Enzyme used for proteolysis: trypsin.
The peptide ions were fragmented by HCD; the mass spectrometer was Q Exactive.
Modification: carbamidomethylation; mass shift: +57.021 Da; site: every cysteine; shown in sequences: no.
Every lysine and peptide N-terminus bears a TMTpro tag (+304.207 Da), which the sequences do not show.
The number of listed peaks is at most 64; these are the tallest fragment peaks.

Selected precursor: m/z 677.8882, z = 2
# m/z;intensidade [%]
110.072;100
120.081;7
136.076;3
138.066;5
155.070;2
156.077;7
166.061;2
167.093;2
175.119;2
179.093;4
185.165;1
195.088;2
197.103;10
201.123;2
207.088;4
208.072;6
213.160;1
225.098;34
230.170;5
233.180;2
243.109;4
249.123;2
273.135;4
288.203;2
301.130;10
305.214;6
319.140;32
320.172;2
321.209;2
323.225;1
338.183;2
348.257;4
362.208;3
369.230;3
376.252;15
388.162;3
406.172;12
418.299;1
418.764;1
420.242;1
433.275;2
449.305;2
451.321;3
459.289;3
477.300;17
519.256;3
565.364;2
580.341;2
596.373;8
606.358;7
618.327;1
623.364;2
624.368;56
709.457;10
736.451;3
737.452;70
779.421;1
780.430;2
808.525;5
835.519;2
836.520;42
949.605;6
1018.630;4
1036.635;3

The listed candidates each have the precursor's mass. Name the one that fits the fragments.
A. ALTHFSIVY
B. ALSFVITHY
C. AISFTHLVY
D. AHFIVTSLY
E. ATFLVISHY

E: ATFLVISHY.

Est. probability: 99%
Fragment matches: 110.072 = immonium H | 737.452 = b4 | 624.368 = b3 | 836.520 = b5 | 225.098 = int(SH) | 319.140 = y2 | 477.300 = b2 | 376.252 = b1 | 406.172 = y3 | 709.457 = a4 | 197.103 = int(SH-CO) | 301.130 = y2-H2O | 596.373 = a3 | 120.081 = immonium F | 606.358 = b3-H2O | 949.605 = b6 | 305.214 = whole tag | 808.525 = a5 | 207.088 = int(SH-H2O) | 348.257 = a1 | 1018.630 = b7-H2O | 362.208 = int(TFL) | 519.256 = y4 | 136.076 = immonium Y | 459.289 = b2-H2O | 1036.635 = b7 | 388.162 = y3-H2O | 249.123 = int(TF) | 338.183 = int(ISH) | 201.123 = int(IS) | 320.172 = int(ISH-H2O) | 449.305 = a2 | 185.165 = int(LV-CO) | 618.327 = y5 | 213.160 = int(LV)